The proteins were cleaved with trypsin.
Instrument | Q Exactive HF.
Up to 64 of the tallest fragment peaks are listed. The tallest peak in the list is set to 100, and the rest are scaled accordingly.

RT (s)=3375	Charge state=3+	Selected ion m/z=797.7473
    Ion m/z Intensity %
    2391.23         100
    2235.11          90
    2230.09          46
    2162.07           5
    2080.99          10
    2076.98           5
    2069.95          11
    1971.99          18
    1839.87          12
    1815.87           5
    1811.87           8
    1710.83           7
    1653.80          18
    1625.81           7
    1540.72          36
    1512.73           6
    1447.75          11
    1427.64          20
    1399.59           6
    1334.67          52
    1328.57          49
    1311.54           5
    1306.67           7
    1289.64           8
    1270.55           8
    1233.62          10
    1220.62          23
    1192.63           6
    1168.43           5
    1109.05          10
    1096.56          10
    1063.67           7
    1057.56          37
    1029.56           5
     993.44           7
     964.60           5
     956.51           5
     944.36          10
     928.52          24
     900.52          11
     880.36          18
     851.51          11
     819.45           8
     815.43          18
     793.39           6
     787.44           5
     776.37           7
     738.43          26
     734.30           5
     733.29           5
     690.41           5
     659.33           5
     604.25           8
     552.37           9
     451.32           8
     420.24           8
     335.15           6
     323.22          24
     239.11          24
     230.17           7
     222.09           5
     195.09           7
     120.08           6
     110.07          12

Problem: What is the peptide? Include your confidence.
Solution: [TMTpro]-N[Deamidated]GC[Carbamidomethyl]RPYC[Carbamidomethyl]DVLIGETK[TMTpro], near certain

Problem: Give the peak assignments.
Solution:
y1 451.32
y2 552.37
y4 738.43
y5 851.51
y6 964.60
y7 1063.67
y14 1971.99
b1 420.24
b4 793.39
b8 1328.57
b9 1427.64
b10 1540.72
b11 1653.80
b12 1710.83
b13 1839.87
b4-NH3 776.37
b8-NH3 1311.54
a10 1512.73
a11 1625.81
a13 1811.87
p 2391.23

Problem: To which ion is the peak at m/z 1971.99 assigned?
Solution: The m/z 1971.99 peak is y14, meaning the last 14 residues (GCRPYCDVLIGETK), charge 1+.

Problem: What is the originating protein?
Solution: Auxilin (Dnajc6, A0A8I6AMT9), residues 304 to 318.

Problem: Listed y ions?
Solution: y1, y2, y4, y5, y6, y7 and y14.

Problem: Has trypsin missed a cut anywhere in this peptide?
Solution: None present.